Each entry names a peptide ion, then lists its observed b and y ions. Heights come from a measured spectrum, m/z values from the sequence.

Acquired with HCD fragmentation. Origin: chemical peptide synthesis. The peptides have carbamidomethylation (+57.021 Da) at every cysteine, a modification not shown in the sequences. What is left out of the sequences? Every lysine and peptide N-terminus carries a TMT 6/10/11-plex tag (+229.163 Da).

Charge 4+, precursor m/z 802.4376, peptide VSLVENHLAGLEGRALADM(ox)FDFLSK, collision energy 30
329.239  4% <b1>
376.276  23% <y1>
463.308  68% <y2>
504.787  100% <b7 2+>
529.355  4% <b3>
561.329  56% <b8 2+>
576.392  28% <y3>
596.848  39% <b9 2+>
625.359  15% <b10 2+>
628.423  8% <b4>
630.365  3% <b16 3+>
681.901  6% <b11 2+>
692.386  15% <b18 3+>
723.460  27% <y4>
741.398  12% <b19 3+>
746.422  12% <b12 2+>
757.466  25% <b5>
774.933  4% <b13 2+>
779.414  7% <y19 3+>
790.421  6% <b20 3+>
817.428  5% <y20 3+>
828.763  36% <b21 3+>
838.487  14% <y5>
858.453  11% <y13 2+>
871.509  59% <b6>
877.786  14% <b22 3+>
888.502  5% <b15 2+>
915.481  6% <b23 3+>
922.974  8% <y14 2+>
979.516  9% <y15 2+>
985.556  8% <y6>
1008.027  37% <y16 2+>
1038.076  6% <b18 2+>
1043.546  87% <y17 2+>
1100.088  25% <y18 2+>
1132.591  8% <y7>
1242.641  5% <b21 2+>

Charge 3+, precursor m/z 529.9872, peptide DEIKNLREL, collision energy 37
345.197  2% <b1>
472.794  5% <b4 2+>
474.240  3% <b2>
529.816  10% <b5 2+>
530.330  100% <y4>
557.861  2% <y7 2+>
586.358  4% <b6 2+>
622.382  4% <y8 2+>

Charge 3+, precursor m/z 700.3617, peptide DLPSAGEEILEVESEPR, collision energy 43
175.119  29% <y1>
272.172  100% <y2>
345.197  37% <b1>
401.214  4% <y3>
458.281  59% <b2>
488.246  27% <y4>
555.334  5% <b3>
617.289  21% <y5>
642.366  35% <b4>
713.403  36% <b5>
716.357  31% <y6>
770.425  41% <b6>
845.400  29% <y7>
899.467  35% <b7>
958.484  27% <y8>
1028.510  56% <b8>
1071.568  7% <y9>
1141.594  6% <b9>

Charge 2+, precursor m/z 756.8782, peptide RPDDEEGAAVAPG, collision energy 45
173.092  100% <y2>
244.129  9% <y3>
386.271  18% <b1>
483.324  1% <b2>
486.235  18% <b6 2+>
514.746  58% <b7 2+>
550.265  45% <b8 2+>
585.783  11% <b9 2+>
598.351  18% <b3>
713.378  20% <b4>
842.421  3% <b5>
971.463  4% <b6>
1028.485  11% <b7>
1099.522  10% <b8>
1170.559  7% <b9>
1269.627  1% <b10>

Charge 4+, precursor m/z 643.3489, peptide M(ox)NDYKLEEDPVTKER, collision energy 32
175.119  3% <y1>
479.798  100% <y6 2+>
537.311  2% <y7 2+>
606.275  3% <b3>
620.344  1% <b6 2+>
655.707  8% <y12 3+>
684.865  1% <b7 2+>
799.426  3% <b14 3+>
806.900  39% <b9 2+>

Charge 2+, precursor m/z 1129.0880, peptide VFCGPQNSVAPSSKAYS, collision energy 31
329.239  38% <b1>
476.307  25% <b2>
636.338  25% <b3>
693.359  25% <b4>
959.516  38% <b14 2+>
968.525  100% <y7>
995.035  50% <b15 2+>
1032.513  25% <b7>
1039.562  62% <y8>
1076.567  50% <b16 2+>
1119.545  25% <b8>
1218.614  38% <b9>
1225.663  12% <y10>
1289.651  62% <b10>

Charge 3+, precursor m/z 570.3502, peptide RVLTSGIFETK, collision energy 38
193.639  6% <b1 2+>
350.239  4% <b4 2+>
376.276  72% <y1>
377.221  2% <y4 2+>
386.271  6% <b1>
393.755  6% <b5 2+>
422.266  56% <b6 2+>
477.323  100% <y2>
478.808  44% <b7 2+>
552.342  29% <b8 2+>
606.366  72% <y3>
616.864  27% <b9 2+>
667.388  4% <b10 2+>
753.434  67% <y4>
843.525  43% <b6>
866.518  5% <y5>
923.540  3% <y6>
956.609  22% <b7>
1010.572  2% <y7>
1103.677  4% <b8>
1232.720  4% <b9>